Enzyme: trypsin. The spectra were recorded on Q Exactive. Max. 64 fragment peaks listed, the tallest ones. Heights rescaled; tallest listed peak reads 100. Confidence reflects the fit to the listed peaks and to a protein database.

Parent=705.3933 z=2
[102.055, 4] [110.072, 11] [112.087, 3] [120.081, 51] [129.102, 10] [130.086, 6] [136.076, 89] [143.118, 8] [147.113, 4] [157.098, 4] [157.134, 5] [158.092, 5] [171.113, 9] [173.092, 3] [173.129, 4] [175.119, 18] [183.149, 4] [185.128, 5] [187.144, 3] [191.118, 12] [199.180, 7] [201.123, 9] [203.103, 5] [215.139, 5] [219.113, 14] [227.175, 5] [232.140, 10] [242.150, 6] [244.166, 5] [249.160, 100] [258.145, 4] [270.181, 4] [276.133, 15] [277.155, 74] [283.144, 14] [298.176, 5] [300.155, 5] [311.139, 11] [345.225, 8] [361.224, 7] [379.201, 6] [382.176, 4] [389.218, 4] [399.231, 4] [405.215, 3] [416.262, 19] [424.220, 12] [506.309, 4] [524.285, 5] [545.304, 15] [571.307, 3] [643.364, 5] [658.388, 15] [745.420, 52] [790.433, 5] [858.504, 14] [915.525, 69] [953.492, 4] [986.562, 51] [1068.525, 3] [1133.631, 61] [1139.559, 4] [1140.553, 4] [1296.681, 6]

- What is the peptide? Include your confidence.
  #1 IYFAGLSLEALGR	99%

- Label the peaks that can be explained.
  102.055: Imm-E; 112.087: Imm-R-NH3; 120.081: Imm-F; 136.076: Imm-Y; 143.118: internal-GL-CO; 157.134: internal-AL-CO; 158.092: y1-NH3; 171.113: internal-GL; 173.129: internal-LS-CO; 175.119: y1; 185.128: internal-AL; 191.118: internal-FA-CO; 201.123: internal-LS; 219.113: internal-FA; 232.140: y2; 242.150: internal-AGL; 249.160: a2; 258.145: internal-GLS; 276.133: internal-FAG; 277.155: b2; 283.144: internal-YF-CO; 311.139: internal-YF; 345.225: y3; 382.176: internal-YFA; 389.218: internal-FAGL; 399.231: y4-NH3; 416.262: y4; 424.220: b3; 545.304: y5; 658.388: y6; 745.420: y7; 858.504: y8; 915.525: y9; 986.562: y10; 1133.631: y11

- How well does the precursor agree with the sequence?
  The theoretical value, m/z 705.3930, yields a relative error of +0.4 ppm.

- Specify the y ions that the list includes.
  y1, y2, y3, y4, y5, y6, y7, y8, y9, y10 and y11.